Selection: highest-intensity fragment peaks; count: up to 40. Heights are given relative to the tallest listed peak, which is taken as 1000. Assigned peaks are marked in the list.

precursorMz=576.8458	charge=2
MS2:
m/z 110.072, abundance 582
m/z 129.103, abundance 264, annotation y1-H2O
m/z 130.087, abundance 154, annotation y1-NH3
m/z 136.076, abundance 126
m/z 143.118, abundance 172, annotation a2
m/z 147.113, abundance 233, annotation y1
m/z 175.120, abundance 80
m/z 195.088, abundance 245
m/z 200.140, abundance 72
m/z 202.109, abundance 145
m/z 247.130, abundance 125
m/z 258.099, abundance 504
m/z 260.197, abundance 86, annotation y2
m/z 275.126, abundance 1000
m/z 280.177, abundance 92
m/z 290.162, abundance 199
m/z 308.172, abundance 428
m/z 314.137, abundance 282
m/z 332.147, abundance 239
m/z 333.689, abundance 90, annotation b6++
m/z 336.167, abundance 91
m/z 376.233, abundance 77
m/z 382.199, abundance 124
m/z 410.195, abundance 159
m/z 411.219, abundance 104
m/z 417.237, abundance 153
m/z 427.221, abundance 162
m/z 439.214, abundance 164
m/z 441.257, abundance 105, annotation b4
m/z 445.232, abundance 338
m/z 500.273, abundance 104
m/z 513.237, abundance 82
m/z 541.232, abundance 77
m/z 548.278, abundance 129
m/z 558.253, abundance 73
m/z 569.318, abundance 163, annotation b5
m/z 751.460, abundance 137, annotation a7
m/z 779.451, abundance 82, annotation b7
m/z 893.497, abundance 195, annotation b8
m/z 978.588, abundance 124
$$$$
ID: GINRQPINLK 0.99
Mods: none
Monoisotopic mass: 1151.6775 Da
Mass error: -0.4 ppm
Share of listed intensity explained: 22%
Bond coverage: 6 of 9
Source protein: dynamin GTPase (NCU09808, Q7SDJ3)
Position in protein: 134-143
Species: Neurospora crassa
Precursor neutral mass: 1151.677 Da

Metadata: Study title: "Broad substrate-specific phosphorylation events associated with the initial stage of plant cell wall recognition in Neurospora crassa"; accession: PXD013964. The sample comes from Neurospora crassa. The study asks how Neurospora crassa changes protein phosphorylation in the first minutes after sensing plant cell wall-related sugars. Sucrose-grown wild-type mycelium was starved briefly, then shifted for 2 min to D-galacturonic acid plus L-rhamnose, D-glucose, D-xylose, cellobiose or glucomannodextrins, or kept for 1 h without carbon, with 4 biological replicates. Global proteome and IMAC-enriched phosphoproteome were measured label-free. Proteins were digested with trypsin. Tandem mass spectra were obtained on Q Exactive.